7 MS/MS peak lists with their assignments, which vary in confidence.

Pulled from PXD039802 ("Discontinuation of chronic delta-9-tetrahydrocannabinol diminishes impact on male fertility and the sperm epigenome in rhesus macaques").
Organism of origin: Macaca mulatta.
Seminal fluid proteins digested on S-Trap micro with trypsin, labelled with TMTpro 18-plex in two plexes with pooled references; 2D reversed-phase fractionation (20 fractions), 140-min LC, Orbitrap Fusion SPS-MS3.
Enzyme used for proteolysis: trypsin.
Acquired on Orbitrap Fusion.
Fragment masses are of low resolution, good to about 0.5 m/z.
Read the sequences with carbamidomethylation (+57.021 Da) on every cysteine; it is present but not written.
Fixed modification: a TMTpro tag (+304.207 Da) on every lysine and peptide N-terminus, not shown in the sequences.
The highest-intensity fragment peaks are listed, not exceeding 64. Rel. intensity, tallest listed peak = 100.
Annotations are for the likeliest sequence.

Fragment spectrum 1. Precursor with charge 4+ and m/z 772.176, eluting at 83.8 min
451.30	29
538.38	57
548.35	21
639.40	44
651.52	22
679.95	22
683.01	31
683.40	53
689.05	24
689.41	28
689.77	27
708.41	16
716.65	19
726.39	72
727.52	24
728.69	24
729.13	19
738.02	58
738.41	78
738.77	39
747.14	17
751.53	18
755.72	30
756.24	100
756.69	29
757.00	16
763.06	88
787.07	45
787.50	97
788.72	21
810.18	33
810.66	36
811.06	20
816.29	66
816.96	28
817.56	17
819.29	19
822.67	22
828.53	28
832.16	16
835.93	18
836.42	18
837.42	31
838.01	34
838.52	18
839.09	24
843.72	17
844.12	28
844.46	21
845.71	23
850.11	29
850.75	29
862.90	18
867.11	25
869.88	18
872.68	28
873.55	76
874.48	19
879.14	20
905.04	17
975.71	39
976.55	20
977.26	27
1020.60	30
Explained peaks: {"y1": 451.30, "y2": 538.38, "y3": 639.40, "y4": 726.39, "y4 iso1": 727.52, "b14³⁺": 738.41, "b16³⁺": 816.29, "y12²⁺": 828.53, "b9²⁺": 836.42, "y5": 873.55, "y5 iso1": 874.48, "y6": 1020.60}
Possible sequences:
- LKGEMM(+15.99)DLQHGSLFFSTSK picked at isotope +1 - 55%
- LKGEM(+15.99)MDLQHGSLFFSTSK picked at isotope +1 - 40%
Same sequence; the site is what is uncertain.

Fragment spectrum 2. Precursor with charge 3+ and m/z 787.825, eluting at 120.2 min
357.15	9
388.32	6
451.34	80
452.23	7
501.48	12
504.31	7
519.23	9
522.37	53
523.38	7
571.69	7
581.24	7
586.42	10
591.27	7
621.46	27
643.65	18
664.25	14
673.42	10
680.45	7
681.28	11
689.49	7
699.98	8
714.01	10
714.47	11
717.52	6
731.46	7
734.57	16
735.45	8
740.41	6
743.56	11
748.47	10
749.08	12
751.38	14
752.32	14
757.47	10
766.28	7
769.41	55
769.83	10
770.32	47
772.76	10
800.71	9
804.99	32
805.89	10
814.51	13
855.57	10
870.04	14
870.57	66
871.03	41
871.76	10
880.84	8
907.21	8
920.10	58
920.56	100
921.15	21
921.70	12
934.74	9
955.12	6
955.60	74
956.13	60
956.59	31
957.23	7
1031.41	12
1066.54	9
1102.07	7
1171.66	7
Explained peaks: {"y1": 451.34, "y1 iso1": 452.23, "y2-H2O": 504.31, "y2": 522.37, "y2 iso1": 523.38, "b9²⁺ or y9-H2O²⁺": 586.42, "y3": 621.46, "b12²⁺": 714.01, "y4-NH3": 717.52, "y4": 734.57, "y4 iso1": 735.45, "b13-H2O²⁺ or a4": 748.47, "b13²⁺": 757.47, "b14-H2O²⁺": 804.99, "b15²⁺": 870.57, "b16²⁺": 920.56, "y6": 934.74, "b17²⁺": 955.60, "b9": 1171.66}
Possible sequences:
- VLVCGAGPIGVVSLLVAK picked at isotope +1 - 90%
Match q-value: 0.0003

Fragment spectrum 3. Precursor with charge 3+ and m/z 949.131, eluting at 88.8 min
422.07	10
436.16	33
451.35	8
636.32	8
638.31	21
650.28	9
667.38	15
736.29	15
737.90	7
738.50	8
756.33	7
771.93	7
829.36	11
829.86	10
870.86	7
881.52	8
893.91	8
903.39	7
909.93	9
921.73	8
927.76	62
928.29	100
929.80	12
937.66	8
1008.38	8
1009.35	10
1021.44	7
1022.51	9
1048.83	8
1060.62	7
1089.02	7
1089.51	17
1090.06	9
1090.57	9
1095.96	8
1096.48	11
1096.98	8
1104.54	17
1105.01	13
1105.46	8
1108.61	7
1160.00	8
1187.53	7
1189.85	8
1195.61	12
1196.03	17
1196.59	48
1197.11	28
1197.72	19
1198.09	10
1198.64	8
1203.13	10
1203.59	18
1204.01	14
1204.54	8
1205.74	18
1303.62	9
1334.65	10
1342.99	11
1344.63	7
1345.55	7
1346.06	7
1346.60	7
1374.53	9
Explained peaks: {"y1": 451.35, "b3": 638.31, "y3-NH3": 650.28, "y3": 667.38, "b10²⁺": 736.29, "y10²⁺": 756.33, "b11²⁺": 771.93, "b12²⁺": 829.36, "y5": 881.52, "b13-H2O²⁺": 893.91, "b16²⁺": 1090.06, "y16²⁺": 1104.54, "b8": 1187.53, "y8": 1303.62, "b9": 1334.65, "y9": 1374.53}
Possible sequences:
- AFN(+0.98)AETFTFHADM(+15.99)CTLSEK - 95%
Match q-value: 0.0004

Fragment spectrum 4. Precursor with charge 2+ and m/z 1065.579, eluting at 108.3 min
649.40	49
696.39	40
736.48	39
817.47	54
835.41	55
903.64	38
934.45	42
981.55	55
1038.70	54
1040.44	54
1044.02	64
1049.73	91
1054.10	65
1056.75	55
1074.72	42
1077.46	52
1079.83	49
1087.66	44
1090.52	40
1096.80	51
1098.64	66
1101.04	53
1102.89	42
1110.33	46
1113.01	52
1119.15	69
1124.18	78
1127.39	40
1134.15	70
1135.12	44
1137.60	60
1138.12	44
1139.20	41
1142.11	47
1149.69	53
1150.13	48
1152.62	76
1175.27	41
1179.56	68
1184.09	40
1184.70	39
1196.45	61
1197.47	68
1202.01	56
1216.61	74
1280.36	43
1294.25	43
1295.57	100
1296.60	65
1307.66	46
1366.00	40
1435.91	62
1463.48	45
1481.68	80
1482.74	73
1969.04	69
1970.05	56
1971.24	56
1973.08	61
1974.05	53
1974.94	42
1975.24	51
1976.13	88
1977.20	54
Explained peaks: {"b4": 649.40, "y5": 696.39, "b5": 736.48, "b6-H2O": 817.47, "b6": 835.41, "b7": 934.45, "precursor-H2O²⁺": 1056.75, "y9": 1196.45, "y10": 1295.57, "y10 iso1": 1296.60, "y12": 1481.68, "y12 iso1": 1482.74}
Possible sequences:
- SGTVSVVCLLNNFYPR - 45%

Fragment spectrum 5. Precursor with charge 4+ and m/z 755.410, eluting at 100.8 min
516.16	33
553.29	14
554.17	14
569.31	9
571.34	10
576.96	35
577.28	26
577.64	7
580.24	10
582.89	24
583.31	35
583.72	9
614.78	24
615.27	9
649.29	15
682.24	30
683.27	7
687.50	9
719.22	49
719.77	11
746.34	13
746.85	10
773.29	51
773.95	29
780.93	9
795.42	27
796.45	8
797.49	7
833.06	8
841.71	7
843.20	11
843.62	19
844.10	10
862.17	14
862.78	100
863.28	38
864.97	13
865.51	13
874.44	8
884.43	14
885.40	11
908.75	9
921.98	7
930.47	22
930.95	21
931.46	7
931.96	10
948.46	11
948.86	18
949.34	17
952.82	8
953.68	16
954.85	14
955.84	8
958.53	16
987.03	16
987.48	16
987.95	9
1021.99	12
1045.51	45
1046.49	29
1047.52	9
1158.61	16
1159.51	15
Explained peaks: {"y4": 553.29, "b2": 569.31, "y5": 682.24, "y5 iso1": 683.27, "b7²⁺": 773.29, "y6": 795.42, "y6 iso1": 796.45, "b9²⁺": 874.44, "b4": 884.43, "b10²⁺": 930.47, "y7": 958.53, "b11²⁺": 987.03, "y8": 1045.51, "y8 iso1": 1046.49, "y9": 1158.61}
Possible sequences:
- TYWEDNKNSLISYLEQIHR picked at isotope +1 - 90%
- TYWEDN(+0.98)KNSLISYLEQIHR - 5%
A deamidated peptide is hard to tell from a heavier isotope of the unmodified one.
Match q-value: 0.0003

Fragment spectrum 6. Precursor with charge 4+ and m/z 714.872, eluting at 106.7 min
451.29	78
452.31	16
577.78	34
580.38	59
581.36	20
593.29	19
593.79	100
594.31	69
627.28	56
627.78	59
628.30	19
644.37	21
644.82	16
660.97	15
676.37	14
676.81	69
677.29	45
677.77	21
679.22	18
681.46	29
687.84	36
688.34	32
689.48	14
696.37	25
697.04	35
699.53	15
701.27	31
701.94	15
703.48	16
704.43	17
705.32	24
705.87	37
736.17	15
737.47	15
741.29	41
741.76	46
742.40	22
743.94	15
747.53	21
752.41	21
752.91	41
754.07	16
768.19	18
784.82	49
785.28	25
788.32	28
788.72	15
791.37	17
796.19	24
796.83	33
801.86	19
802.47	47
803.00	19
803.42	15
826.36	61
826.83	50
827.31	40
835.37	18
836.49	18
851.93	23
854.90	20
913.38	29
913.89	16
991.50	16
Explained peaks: {"y1": 451.29, "y1 iso1": 452.31, "y2": 580.38, "y2 iso1": 581.36, "b10²⁺": 676.81, "y3": 681.46, "y10²⁺": 687.84, "b11²⁺": 741.76, "y11²⁺": 752.41, "b12²⁺": 784.82, "b5": 791.37, "y12²⁺": 801.86, "b13²⁺": 835.37, "b15²⁺": 913.38, "b7": 991.50}
Possible sequences:
- WGDAGAEYVVESTGVFTTTEK picked at isotope +1 - 99%
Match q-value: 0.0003

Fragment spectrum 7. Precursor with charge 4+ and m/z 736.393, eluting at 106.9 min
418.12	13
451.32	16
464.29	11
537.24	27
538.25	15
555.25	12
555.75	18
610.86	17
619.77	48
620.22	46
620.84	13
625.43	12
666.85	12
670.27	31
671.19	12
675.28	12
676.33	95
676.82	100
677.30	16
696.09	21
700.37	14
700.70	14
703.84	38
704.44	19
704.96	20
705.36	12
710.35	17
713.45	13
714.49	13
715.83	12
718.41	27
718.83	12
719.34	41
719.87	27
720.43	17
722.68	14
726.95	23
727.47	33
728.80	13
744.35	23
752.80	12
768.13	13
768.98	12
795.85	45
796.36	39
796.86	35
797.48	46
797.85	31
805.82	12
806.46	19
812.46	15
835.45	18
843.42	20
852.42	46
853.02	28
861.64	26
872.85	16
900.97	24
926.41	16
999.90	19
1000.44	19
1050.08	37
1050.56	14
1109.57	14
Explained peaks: {"y11²⁺": 619.77, "y12²⁺": 676.82, "y6": 713.45, "b4": 744.35, "b12²⁺": 795.85, "y7": 812.46, "b5": 843.42, "b13²⁺": 852.42, "y16²⁺": 861.64, "y18²⁺": 999.90, "y19²⁺": 1050.08, "y10": 1109.57}
Possible sequences:
- LPDNVTFEEGALIEPLSVGIHACR picked at isotope +1 - 99%
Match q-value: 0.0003